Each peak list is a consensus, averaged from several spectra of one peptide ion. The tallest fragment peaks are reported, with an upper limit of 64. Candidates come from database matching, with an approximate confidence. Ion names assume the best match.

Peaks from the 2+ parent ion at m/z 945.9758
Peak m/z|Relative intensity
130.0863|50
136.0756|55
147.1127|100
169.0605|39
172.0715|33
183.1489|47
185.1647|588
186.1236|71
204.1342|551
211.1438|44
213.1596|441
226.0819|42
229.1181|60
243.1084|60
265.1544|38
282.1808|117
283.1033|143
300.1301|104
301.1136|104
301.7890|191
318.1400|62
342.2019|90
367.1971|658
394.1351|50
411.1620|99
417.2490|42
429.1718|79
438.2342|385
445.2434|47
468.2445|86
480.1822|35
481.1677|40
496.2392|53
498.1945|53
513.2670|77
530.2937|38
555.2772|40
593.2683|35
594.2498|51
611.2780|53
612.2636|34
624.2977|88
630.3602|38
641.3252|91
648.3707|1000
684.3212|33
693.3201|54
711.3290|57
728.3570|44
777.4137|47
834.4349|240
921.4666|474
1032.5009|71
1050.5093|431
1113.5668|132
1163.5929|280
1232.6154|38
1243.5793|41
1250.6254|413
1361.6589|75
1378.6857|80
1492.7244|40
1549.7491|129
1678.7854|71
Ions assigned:
y(1) +K	147.1127
y(2) +G	204.1342
y(3) +Y	367.1971
y(4) +A	438.2342
y(6) +PL	648.3707
y(7) +E	777.4137
y(8) +G	834.4349
y(9) +S	921.4666
y(10) +E	1050.5093
y(11) +L	1163.5929
y(12) +S	1250.6254
y(13) +Q	1378.6857
y(14) +N	1492.7244
y(15) +G	1549.7491
y(16) +E	1678.7854
b(2) +LV	213.1596
b(3) +E	342.2019
b(5) +GN	513.2670
b(6) +Q	641.3252
b(7) +S	728.3570
b(12)	1243.5793
y(1)-NH3	130.0863
y(2)-H2O	186.1236
y(10)-H2O	1032.5009
y(12)-H2O	1232.6154
y(13)-NH3	1361.6589
b(5)-NH3	496.2392
b(6)-NH3	624.2977
b(7)-NH3	711.3290
a(2)	185.1647
int(GN)	172.0715
int(PL-CO)	183.1489
int(PL)	211.1438
int(VE)	229.1181
int(NQ)	243.1084
int(PLA)	282.1808
int(EGN-H2O)	283.1033
int(GNQ)	300.1301
int(EGN)	301.1136
int(EGNQ)	429.1718
int(PLAY)	445.2434
imm. Y	136.0756
ID: LVEGNQSLESGEPLAYGK
Confidence: 99%
Elemental formula: C82H131N21O30 | Protein's organism: Escherichia coli | Residues whose order the peaks leave open: L1-V2, P13-L14

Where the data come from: Biological source: Escherichia coli. Precursor fragmentation: HCD.